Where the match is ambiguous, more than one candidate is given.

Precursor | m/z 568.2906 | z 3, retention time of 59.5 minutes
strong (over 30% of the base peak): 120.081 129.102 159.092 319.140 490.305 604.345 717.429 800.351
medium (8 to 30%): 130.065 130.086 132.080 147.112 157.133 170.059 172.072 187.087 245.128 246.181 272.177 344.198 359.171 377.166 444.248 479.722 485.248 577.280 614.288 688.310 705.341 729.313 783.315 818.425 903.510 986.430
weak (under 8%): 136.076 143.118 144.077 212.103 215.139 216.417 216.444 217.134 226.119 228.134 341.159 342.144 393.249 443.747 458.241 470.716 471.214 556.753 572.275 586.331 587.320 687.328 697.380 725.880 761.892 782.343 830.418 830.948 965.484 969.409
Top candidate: GGNKQEDAWINPFVK
Estimated confidence: 99%
Alternatives: none close
Modified residues: none
Chemical formula: C77H115N21O23
Matched intensity: 66%
Source protein: Trinucleotide repeat-containing gene 6A protein (Tnrc6a, Q3UHK8)
Location: 1177-1191
Protein's organism: Mus musculus
Precursor neutral mass: 1701.850 Da
Annotated peaks: 120.081 immonium F, 129.102 y1-H2O, 130.086 y1-NH3, 144.077 GN-CO internal, 147.112 y1, 159.092 immonium W, 172.072 GN internal, 212.103 NP internal, 217.134 PF-CO internal, 228.134 IN internal, 245.128 PF internal, 246.181 y2, 344.198 PFV internal, 359.171 NPF internal, 393.249 y3, 443.747 y7-NH3++, 458.241 NPFV internal, 485.248 b5, 490.305 y4, 587.320 y5-NH3, 604.345 y5, 614.288 b6, 717.429 y6, 729.313 b7, 782.343 b8-H2O, 800.351 b8, 903.510 y7, 969.409 b9-NH3, 986.430 b9

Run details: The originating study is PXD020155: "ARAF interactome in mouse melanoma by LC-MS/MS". The origin of the sample is Mus musculus. Recorded for this sample: strain: NRAS-mutated mouse melanoma cells; material: cultured melanoma cells; medium: HAM F-12 with 10% fetal bovine serum; extract: anti-ARAF immunoprecipitation, on-bead tryptic digest. Proteolysis: trypsin. Run on Q Exactive HF-X, fragmented with HCD.